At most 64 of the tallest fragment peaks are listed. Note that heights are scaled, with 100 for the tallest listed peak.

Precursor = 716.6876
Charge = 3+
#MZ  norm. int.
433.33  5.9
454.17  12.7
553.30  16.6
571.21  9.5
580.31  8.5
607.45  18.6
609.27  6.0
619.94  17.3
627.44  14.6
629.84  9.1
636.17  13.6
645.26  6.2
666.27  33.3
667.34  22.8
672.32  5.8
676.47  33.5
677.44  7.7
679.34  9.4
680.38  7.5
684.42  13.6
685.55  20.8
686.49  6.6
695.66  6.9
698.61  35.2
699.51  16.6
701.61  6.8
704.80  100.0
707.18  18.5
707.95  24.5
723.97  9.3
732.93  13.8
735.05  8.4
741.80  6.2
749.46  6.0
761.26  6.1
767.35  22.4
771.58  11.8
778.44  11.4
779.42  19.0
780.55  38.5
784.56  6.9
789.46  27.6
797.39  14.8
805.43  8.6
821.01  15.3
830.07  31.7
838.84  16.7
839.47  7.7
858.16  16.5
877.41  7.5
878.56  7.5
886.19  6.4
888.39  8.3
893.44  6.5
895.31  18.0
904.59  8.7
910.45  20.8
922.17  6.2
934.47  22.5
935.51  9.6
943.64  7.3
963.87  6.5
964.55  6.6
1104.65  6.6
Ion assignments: 609.27 y6 | 666.27 y7 | 767.35 y8 | 895.31 y9 | 619.94 y12^2 | 676.47 y13^2 | 789.46 y15^2 | 838.84 y16^2 | 888.39 y17^2 | 571.21 b5 | 684.42 b6 | 797.39 b7 | 910.45 b8 | 627.44 b11^2 | 741.80 b13^2 | 877.41 y9-18 | 723.97 y14-18^2 | 780.55 y15-18^2 | 830.07 y16-18^2 | 454.17 b4-18 | 779.42 b7-18 | 893.44 b8-17 | 553.30 b5-18 or y11-18^2 | 732.93 y14^2 or b13-18^2
Peptide candidates:
#1 ENEVVLLIDEVQTGC(cam)GSTGK | 0.99
Modified residues: carbamidomethylation on C15 | Elemental formula: C89H150N24O35S | Theoretical neutral mass: 2147.0416 Da | Precursor mass error: -0.3 ppm | Matched intensity: 44% | Order not shown by the fragments: E1-E3, D9-V11, C15-K20

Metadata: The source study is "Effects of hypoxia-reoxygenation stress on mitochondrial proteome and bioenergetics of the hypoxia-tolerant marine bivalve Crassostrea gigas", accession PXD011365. This sample is of Magallana gigas origin. Conditions of this sample: material: gill mitochondria; extract: phosphoprotein-enriched mitochondrial proteins. The protease here was trypsin. Expect fragment mass errors of up to 0.5 m/z.